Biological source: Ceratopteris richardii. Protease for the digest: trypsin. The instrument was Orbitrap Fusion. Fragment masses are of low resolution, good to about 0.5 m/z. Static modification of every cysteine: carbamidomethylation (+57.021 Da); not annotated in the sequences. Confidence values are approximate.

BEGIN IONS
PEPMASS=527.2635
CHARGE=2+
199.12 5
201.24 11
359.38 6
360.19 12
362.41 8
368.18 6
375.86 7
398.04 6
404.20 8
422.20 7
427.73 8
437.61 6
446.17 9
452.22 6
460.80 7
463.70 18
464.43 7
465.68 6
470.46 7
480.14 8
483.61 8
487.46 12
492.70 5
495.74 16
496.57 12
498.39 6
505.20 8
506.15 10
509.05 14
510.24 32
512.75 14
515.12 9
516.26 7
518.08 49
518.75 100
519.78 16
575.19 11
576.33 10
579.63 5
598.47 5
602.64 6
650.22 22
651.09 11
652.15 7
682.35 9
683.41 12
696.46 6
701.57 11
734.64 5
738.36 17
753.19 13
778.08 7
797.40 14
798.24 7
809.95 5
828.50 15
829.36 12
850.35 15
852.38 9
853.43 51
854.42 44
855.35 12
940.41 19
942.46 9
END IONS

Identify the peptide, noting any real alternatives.
1. ISDYESAIR [99%]

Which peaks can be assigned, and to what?
* 201.24 = b2
* 446.17 = y4
* 518.08 = parent-H2O^2
* 575.19 = y5
* 738.36 = y6
* 853.43 = y7
* 940.41 = y8

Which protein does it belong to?
Pre-mRNA-processing factor 39 (KP509_04G096600, A0A8T2V7E0), residues 347 to 355.

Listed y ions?
y4, y5, y6, y7 and y8.

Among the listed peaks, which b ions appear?
b2.

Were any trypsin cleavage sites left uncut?
No, none.